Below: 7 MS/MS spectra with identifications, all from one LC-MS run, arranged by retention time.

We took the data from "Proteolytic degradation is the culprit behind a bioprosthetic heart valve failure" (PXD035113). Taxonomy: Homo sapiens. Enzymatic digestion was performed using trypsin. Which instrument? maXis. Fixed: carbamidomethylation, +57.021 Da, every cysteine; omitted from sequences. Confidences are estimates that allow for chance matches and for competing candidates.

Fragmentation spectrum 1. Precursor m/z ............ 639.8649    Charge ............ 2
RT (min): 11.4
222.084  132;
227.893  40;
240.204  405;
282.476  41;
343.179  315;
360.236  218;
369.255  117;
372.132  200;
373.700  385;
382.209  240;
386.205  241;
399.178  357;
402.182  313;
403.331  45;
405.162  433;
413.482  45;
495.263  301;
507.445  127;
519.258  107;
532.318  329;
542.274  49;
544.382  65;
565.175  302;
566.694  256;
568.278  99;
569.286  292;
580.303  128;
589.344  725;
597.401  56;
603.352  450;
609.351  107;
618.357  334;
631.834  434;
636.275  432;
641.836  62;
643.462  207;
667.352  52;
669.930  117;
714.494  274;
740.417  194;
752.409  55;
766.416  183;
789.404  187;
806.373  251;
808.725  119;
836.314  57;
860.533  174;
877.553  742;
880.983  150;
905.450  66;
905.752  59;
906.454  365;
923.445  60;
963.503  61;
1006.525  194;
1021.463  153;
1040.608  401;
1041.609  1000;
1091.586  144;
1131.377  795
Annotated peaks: y5 = 544.382, y6 +V = 643.462, y7 +A = 714.494, y8 +Y = 877.553, y9 +Y = 1040.608, y10++ +H = 589.344, b3 +THY = 402.182, b5 +YA = 636.275, b7 +VA = 806.373, b8 +V = 905.450, y8-NH3 = 860.533
Proposed sequence: THYYAVAVVKK
Est. probability: 99%
Molecular formula: C61H95N15O15; Matched intensity: 26%

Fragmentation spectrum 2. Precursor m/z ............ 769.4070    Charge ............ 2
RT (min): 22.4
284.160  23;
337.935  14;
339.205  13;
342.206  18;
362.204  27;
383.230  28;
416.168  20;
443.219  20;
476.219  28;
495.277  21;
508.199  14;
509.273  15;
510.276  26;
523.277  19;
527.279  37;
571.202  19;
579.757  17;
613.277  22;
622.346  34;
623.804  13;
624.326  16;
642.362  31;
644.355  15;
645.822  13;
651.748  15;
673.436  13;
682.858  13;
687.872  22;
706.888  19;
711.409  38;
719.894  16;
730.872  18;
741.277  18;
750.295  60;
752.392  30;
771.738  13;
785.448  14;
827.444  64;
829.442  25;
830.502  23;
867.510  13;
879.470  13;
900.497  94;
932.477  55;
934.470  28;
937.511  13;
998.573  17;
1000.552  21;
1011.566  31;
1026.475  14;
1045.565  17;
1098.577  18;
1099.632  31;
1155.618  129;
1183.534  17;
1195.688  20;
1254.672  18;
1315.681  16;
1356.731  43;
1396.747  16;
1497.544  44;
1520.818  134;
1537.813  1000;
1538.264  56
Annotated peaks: y3 +NTK = 362.204, y8 = 1026.475, b7 = 932.477, b8 +L = 1045.565, b8++ = 523.277, b10++ +MN = 645.822, y4-NH3 = 476.219
Proposed sequence: LLREYQELMNTK
Est. probability: 90%
Molecular formula: C67H112N18O21S; Matched intensity: 6%; From protein: Keratin, type II cytoskeletal 5 (KRT5, P13647)

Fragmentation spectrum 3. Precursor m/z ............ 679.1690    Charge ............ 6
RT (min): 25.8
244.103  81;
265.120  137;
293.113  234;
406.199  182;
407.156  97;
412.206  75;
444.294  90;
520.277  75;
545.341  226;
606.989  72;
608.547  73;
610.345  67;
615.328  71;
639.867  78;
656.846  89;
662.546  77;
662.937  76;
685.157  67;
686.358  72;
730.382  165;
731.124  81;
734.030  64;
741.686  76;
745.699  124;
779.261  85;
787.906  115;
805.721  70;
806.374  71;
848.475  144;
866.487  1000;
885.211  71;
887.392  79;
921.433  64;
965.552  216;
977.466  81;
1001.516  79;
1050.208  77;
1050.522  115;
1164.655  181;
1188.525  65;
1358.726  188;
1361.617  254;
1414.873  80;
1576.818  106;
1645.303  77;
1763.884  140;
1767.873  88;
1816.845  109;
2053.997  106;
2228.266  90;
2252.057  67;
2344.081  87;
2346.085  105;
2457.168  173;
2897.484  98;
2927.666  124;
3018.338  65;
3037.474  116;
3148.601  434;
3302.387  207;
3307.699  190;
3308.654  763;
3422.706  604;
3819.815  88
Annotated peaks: y4 = 444.294, y5 +T = 545.341, y8 +PSH = 866.487, y9 +V = 965.552, y11 +AQ = 1164.655, y14++ +CHL = 787.906, y27 = 3148.601, y27+++ = 1050.208, y28 +C = 3308.654, b3 +DQY = 407.156, y8-H2O = 848.475, internal YEL = 406.199
Proposed sequence: DQYELLCLDNTRKPVDEYKDCHLAQVPSHTVVAR
Est. probability: 90%
Molecular formula: C175H277N51O57S2; Matched intensity: 38%; From protein: Serotransferrin (TF, P02787)

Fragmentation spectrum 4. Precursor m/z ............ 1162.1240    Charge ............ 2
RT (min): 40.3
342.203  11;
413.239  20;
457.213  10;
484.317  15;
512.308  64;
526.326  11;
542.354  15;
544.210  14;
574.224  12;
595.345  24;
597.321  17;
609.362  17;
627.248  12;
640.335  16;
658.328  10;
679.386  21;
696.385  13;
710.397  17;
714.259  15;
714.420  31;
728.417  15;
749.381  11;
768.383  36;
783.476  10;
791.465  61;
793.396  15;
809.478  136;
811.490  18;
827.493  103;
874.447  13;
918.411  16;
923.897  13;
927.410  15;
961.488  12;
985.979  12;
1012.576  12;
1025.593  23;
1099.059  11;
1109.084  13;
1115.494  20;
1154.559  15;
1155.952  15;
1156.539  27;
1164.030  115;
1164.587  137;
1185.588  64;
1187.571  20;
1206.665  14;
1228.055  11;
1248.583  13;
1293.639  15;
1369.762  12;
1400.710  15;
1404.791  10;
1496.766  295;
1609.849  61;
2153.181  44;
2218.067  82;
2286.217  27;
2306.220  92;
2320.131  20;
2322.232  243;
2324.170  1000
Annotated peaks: y6 = 768.383, y10 = 1185.588, y13 +PTI = 1496.766, y14 +I = 1609.849, b4 = 413.239, b5 +V = 512.308, b8 +TTI = 827.493, b10 +PT = 1025.593, b6-H2O = 595.345, b7-H2O = 696.385, b8-H2O = 809.478, a5 = 484.317, internal EIV = 342.203
Proposed sequence: LGEIVTTIPTIGFNVETVEYK
Est. probability: 90%
Molecular formula: C107H171N23O34; Matched intensity: 26%

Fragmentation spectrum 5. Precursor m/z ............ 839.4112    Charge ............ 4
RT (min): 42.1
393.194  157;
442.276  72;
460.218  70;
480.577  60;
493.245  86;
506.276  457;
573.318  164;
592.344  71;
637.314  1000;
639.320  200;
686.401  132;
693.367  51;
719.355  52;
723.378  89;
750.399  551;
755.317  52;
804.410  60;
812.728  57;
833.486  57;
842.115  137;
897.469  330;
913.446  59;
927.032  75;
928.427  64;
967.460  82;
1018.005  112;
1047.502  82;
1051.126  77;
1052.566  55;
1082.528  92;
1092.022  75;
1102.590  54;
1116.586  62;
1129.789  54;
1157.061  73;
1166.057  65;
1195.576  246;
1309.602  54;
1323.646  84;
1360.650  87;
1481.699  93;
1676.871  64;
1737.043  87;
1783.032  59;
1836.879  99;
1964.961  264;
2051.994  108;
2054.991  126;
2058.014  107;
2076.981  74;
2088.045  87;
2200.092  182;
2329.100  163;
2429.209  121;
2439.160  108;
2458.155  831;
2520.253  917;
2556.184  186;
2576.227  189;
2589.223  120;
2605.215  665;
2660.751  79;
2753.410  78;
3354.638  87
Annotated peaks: y3 +M(ox)AR = 393.194, y4 +L = 506.276, y5 +M = 637.314, y6 +I = 750.399, y7 +F = 897.469, b5 = 592.344, b6 +M = 723.378, b8 +ED = 967.460, b10 +LD = 1195.576, b13 +TNA = 1481.699, b19 = 2200.092, b20 +E = 2329.100, b21 +E = 2458.155, b22 +F = 2605.215, y4-CH4SO = 442.276, y5-CH4SO = 573.318, y6-CH4SO = 686.401, b18-H2O++ = 1018.005, b19-NH3++ = 1092.022
Proposed sequence: VIEHIMEDLDTNADKQLSFEEFIMLM(ox)AR
Est. probability: 90%
Molecular formula: C146H232N36O48S3; Matched intensity: 53%; From protein: Protein S100-A9 (S100A9, P06702)

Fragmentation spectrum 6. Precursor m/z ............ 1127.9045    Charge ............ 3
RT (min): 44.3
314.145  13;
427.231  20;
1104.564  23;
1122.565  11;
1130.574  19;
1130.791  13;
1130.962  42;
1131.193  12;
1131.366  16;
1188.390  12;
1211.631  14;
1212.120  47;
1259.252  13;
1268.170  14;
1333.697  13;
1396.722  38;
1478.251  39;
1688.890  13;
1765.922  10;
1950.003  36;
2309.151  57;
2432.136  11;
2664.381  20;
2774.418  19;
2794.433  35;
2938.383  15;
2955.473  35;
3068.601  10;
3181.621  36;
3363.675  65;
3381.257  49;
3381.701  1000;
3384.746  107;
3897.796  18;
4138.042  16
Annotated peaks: y16 = 1765.922, y20++ = 1104.564, y21 +T = 2309.151, y22++ +L = 1211.631, y23++ +L = 1268.170, y24 +E = 2664.381, y25++ +Q = 1396.722, y26 +Y = 2955.473, y26++ = 1478.251, y27 +L = 3068.601, b3 +AQN = 314.145, b4 +L = 427.231, b26 = 2938.383, y25-H2O = 2774.418, parent = 3381.701
Proposed sequence: AQNLYQELLTQEGQASFQGLKDNVFDGLVR
Est. probability: 90%
Molecular formula: C149H233N41O49; Matched intensity: 69%; From protein: Apolipoprotein B-100 (APOB, P04114)

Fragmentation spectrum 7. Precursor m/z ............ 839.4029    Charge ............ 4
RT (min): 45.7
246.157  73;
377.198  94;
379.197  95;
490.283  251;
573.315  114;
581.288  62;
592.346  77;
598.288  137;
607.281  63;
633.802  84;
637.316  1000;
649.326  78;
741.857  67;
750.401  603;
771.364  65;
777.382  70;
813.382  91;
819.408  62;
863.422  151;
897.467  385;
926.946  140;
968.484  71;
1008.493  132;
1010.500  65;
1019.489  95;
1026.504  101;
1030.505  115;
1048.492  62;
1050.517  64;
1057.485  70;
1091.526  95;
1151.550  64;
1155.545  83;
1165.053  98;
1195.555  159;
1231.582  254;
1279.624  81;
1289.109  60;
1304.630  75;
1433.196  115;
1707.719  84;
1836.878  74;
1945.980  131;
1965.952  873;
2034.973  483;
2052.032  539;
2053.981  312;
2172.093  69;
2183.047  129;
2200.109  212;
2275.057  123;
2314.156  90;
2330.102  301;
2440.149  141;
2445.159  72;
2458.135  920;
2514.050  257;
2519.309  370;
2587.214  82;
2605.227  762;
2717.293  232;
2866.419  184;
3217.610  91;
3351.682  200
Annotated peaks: y2 +AR = 246.157, y3 +M = 377.198, y4 +L = 490.283, y5 +M(ox) = 637.316, y6 +I = 750.401, y7 +F = 897.467, y8 +E = 1026.504, y9 +E = 1155.545, y19 = 2275.057, b5 = 592.346, b10 = 1195.555, b10++ = 598.288, b16++ = 926.946, b17 +L = 1965.952, b20++ +SFE = 1165.053, b21 +E = 2458.135, b22 +F = 2605.227, b24++ +IM(ox) = 1433.196, y5-CH4SO = 573.315, y8-H2O = 1008.493, b18-H2O = 2034.973, b19-NH3 = 2183.047, b19-H2O++ = 1091.526, b21-H2O = 2440.149, b22-H2O = 2587.214
Proposed sequence: VIEHIMEDLDTNADKQLSFEEFIM(ox)LMAR
Est. probability: 90%
Molecular formula: C146H232N36O48S3; Matched intensity: 58%; From protein: Protein S100-A9 (S100A9, P06702)